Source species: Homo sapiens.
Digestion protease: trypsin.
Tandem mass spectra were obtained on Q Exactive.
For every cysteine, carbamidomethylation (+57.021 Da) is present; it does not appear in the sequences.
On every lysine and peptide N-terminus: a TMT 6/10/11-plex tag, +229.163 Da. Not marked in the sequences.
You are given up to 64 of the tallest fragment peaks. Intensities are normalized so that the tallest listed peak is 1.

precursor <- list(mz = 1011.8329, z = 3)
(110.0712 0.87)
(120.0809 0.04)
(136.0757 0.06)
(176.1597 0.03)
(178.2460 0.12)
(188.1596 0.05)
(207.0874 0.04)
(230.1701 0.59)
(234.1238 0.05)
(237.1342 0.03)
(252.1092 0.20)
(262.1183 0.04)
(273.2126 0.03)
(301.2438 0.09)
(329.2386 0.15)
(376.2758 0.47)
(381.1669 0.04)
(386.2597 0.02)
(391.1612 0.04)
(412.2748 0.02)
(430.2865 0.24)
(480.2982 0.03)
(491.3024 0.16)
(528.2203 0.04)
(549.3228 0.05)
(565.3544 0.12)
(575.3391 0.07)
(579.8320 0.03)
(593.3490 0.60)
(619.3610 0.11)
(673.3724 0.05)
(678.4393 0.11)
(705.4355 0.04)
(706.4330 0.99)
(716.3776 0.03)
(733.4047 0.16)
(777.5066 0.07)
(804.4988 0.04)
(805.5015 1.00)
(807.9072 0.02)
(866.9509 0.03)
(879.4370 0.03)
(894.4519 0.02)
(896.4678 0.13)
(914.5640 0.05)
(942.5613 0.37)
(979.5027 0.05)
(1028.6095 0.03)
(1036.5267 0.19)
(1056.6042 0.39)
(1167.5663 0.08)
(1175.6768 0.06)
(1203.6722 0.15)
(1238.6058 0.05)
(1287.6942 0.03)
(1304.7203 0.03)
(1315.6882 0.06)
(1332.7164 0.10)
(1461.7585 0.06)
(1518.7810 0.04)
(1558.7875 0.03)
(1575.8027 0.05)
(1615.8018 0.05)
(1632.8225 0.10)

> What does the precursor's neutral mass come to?
It comes to 3032.477 Da, via (m/z − 1.00728) × 3.

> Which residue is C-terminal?
It is lysine (K).

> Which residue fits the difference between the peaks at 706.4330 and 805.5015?
The gap is 99.0685, which matches valine (V), residue mass 99.0684.

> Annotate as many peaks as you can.
y_1+ at 376.28, y_2+ at 491.30, y_3+ at 619.36, y_4+ at 733.40, y_5+ at 896.47, b_1+ at 329.24, b_2+ at 430.29, b_3+ at 593.35, b_4+ at 706.43, b_5+ at 805.50, b_6+ at 942.56, b_7+ at 1056.60, b_8+ at 1203.67, b_9+ at 1332.72, b_10+ at 1461.76, b_11+ at 1518.78, b_12+ at 1575.80, b_13+ at 1632.82, y_4-NH3+ at 716.38, y_5-NH3+ at 879.44, y_8-CH4SO+ at 1167.57, y_9-CH4SO+ at 1238.61, b_2-H2O+ at 412.27, b_3-H2O+ at 575.34, b_9-NH3+ at 1315.69, b_12-NH3+ at 1558.79, b_13-NH3+ at 1615.80, b_13-H2O++ at 807.91, a_1+ at 301.24, a_3+ at 565.35, a_4+ at 678.44, a_5+ at 777.51, a_6+ at 914.56, a_7+ at 1028.61, a_8+ at 1175.68, a_9+ at 1304.72, internal-NF-CO at 234.12, internal-VH at 237.13, internal-HN at 252.11, internal-NF at 262.12, internal-NFE at 391.16, internal-HNFE at 528.22, Imm-H at 110.07, Imm-F at 120.08, Imm-Y at 136.08, intact tag at 230.17

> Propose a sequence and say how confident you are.
#1 VTYLVHNFEEGGGVAM[+15.9949]GMYNQDK (confidence 0.85)
#2 VTYLVHNFEEGGGVAMGM[+15.9949]YNQDK (confidence 0.15)
Localization is not certain.

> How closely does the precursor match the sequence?
The calculated m/z comes out at 1011.8332, for an error of -0.3 ppm.

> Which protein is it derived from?
Isocitrate dehydrogenase [NADP] cytoplasmic (IDH1, O75874), residues 165 to 187.

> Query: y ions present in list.
y1, y2, y3, y4 and y5.

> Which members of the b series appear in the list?
b1, b2, b3, b4, b5, b6, b7, b8, b9, b10, b11, b12 and b13.